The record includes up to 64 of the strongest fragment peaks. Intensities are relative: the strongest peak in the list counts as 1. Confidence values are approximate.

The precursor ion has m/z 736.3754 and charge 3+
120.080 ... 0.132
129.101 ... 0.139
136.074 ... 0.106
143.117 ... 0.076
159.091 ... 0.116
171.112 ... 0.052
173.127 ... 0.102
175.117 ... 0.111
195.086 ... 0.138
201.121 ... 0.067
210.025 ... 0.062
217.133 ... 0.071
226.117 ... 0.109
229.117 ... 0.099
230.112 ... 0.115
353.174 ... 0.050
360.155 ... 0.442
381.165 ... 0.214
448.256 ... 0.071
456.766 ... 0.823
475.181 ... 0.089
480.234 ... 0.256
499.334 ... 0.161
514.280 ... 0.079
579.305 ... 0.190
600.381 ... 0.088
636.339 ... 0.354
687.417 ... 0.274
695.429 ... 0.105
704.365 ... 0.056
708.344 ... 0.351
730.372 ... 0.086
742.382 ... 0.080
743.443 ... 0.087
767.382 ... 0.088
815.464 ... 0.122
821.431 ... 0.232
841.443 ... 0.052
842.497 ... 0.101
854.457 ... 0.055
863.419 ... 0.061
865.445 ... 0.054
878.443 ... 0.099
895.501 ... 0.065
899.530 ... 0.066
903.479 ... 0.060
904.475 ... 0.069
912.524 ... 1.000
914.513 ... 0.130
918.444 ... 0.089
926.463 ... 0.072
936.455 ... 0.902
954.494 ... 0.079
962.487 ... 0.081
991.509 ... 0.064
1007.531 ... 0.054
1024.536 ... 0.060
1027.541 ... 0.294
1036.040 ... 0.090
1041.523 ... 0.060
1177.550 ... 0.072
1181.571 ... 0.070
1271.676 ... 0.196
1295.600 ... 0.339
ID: HGWVVEIDPFDPQSTPVKR
Est. probability: 0.99
Alternatives: none
Modifications: none
Elemental formula: C101H151N27O29
Precursor mass error: -5.8 ppm
Explained intensity: 74%
Precursor neutral mass: 2206.104 Da
Residues the ladder does not order: H1-G2, P9-F10, P16-K18
Ions assigned: 912.524 [y8], 936.455 [b8], 456.766 [y8++], 360.155 [int(DPF)], 636.339 [y11++], 708.344 [b6], 1295.600 [b11], 1027.541 [y9], 687.417 [y6], 480.234 [b4], 821.431 [b7], 381.165 [b3], 1271.676 [y11], 579.305 [b5], 499.334 [y4], 195.086 [b2], 120.080 [immonium F], 815.464 [y7], 159.091 [immonium W], 175.117 [y1], 226.117 [int(PQ)], 229.117 [int(VE)], 918.444 [b8-H2O], 475.181 [int(DPFD)], 600.381 [y5], 730.372 [p-H2O+++], 514.280 [y9++], 448.256 [y8-NH3++], 201.121 [int(VE-CO)], 895.501 [y8-NH3], 353.174 [a3]

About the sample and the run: Enzymatic digestion was performed using trypsin. Recorded with HCD fragmentation (instrument: LTQ Orbitrap Elite).